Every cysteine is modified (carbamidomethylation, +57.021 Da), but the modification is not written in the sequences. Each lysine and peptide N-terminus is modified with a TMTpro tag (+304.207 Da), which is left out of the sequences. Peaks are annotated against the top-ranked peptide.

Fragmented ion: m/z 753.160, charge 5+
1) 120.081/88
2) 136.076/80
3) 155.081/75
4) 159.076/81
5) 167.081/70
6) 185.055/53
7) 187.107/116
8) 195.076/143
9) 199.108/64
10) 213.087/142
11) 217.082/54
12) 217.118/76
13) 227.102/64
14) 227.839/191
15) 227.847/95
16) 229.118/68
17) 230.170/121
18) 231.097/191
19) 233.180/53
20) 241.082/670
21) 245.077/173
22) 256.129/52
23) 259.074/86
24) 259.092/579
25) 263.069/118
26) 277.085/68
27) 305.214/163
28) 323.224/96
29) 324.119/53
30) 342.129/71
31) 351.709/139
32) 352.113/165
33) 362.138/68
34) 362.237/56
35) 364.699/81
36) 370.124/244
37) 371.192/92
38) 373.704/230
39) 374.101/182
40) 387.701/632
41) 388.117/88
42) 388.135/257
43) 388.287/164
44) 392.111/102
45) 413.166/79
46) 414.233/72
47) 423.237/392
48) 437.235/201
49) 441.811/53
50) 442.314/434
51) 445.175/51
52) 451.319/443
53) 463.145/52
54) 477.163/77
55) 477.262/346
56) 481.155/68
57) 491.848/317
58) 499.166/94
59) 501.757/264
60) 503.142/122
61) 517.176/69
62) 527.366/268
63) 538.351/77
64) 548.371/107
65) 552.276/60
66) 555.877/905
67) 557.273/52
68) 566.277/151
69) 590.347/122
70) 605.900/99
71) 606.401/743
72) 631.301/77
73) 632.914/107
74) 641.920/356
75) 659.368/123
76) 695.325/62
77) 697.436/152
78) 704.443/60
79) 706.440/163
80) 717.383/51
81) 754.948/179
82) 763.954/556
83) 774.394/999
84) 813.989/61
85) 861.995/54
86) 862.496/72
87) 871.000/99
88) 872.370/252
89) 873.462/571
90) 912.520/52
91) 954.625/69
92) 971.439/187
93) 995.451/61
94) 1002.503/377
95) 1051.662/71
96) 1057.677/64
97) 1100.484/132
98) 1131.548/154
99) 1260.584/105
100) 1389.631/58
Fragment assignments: y1+ +K (451.319), y2++ +K (442.314), y3++ +V (491.848), y4++ +A (527.366), y5++ +G (555.877), y6++ +T (606.401), y7++ +A (641.920), y8++ +E (706.440), y9++ +D (763.954), y11++ +DV (871.000), b1+ +G (362.237), b2+ +D (477.262), b3+ +L (590.347), b5+ +S[+79.9663]D (872.370), b6+ +V (971.439), b7+ +E (1100.484), y7-H2O++ (632.914), y8-H2O++ (697.436), y9-H2O++ (754.948), y11-H2O++ (861.995), y11-NH3++ (862.496), b4-H3PO4+ (659.368), b5-H3PO4+ (774.394), b6-H3PO4+ (873.462), b7-H3PO4+ (1002.503), b8-H3PO4+ (1131.548), b9-H3PO4+ (1260.584), b10-H3PO4+ (1389.631), TG internal (159.076), DE-CO internal (217.082), DL internal (229.118), EE-CO internal (231.097), EE-H2O internal (241.082), DE internal (245.077), EM[+15.9949]-H2O internal (259.074), EE internal (259.092), M[+15.9949]D internal (263.069), EM[+15.9949] internal (277.085), M[+15.9949]DV internal (362.138), EEE-H2O internal (370.124), EM[+15.9949]D-H2O internal (374.101), EEE internal (388.135), EM[+15.9949]D internal (392.111), M[+15.9949]DVD internal (477.163), EEEE internal (517.176), cleaved tag (305.214)
Peptide: GDLS[+79.9663]DVEEEEEEEM[+15.9949]DVDEATGAVKK
Confidence: firm, 99%
Not ruled out: none found
Elemental formula: C135[13C]21H253N30[15N]6O65PS | Monoisotopic mass: 3760.7583 Da | Share of listed intensity explained: 66% | Backbone bonds with an ion: 16 of 24 | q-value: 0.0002 | Protein match: Paired amphipathic helix protein Sin3a (SIN3A, Q96ST3) | Taxon: Homo sapiens | Order not fixed by the main ion series: S4-D5, E8-M14, D15-V16

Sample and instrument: Source species: Homo sapiens. Sample details: method: TMTpro 18-plex, Orbitrap HCD MS2. Digestion was done with trypsin. The fragmentation method was HCD.